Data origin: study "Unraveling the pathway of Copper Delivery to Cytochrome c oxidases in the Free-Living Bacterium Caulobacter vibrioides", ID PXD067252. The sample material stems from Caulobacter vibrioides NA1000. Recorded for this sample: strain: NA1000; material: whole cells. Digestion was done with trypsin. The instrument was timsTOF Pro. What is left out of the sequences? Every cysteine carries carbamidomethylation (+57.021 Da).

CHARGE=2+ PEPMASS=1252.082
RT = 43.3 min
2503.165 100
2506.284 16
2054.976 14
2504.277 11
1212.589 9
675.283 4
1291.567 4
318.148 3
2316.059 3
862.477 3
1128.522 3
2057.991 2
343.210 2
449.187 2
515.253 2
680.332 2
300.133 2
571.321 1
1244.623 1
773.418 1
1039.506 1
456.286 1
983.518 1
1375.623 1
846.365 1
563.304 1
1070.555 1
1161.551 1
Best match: VSMMPEGPWLYPEDQTADLPAR - 0.90
Modified residues: none
Molecular formula: C111H167N27O35S2
Monoisotopic mass: 2502.1559 Da
Bond coverage: 8 of 21
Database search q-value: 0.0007
From protein: GTPase Era (era, B8H630)
Location: 185-206
Organism: Caulobacter vibrioides
Measured neutral mass: 2502.149 Da
Fragment matches: 343.210 (y3), 456.286 (y4), 571.321 (y5), 1212.589 (y11), 1375.623 (y12), 2054.976 (y18), 318.148 (b3), 449.187 (b4), 675.283 (b6), 1128.522 (b10), 1291.567 (b11), 300.133 (b3-H2O), 2503.165 (precursor)